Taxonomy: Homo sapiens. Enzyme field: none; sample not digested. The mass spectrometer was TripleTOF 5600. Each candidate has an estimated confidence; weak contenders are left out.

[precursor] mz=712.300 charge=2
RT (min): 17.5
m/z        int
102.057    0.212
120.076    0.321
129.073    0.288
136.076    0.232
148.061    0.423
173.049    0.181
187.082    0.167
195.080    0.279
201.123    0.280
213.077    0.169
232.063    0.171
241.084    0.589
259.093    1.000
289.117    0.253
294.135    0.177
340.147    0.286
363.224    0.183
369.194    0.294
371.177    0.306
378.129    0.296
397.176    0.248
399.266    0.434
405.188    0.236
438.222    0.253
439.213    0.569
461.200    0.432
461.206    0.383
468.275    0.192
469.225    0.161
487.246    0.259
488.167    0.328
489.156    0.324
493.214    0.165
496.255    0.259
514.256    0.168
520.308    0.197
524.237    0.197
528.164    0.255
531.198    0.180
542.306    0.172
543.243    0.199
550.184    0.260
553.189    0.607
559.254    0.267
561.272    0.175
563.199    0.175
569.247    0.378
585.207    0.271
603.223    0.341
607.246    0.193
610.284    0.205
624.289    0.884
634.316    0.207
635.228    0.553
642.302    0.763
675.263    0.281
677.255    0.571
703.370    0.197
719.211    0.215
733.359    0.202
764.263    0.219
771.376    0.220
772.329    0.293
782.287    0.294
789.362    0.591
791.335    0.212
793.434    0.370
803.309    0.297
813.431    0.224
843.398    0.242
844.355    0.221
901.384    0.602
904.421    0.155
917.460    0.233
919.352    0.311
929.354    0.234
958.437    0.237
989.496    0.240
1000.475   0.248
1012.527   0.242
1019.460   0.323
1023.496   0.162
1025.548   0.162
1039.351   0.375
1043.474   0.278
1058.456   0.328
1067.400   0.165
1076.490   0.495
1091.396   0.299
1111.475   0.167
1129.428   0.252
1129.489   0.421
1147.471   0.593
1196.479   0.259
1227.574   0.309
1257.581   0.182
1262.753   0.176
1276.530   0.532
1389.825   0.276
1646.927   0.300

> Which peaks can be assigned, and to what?
mz,ion
148.061,y1 +E
635.228,y6
782.287,y7 +F
1067.400,y10 +VGE
1196.479,y11 +E
642.302,b6
789.362,b7 +F
904.421,b8 +D
1147.471,b11 +DGA
1276.530,b12 +E
259.093,y2-18
764.263,y7-18
340.147,b3-17
439.213,b4-17
624.289,b6-18
771.376,b7-18
1058.456,b10-18
1129.489,b11-18
378.129,internal FDD

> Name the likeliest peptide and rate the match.
QVEVGEFDDGAEE
Confidence: 0.98
Alternatives: none

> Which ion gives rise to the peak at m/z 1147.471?
The peak at m/z 1147.471 is b11: the first 11 residues (QVEVGEFDDGA), charge 1+.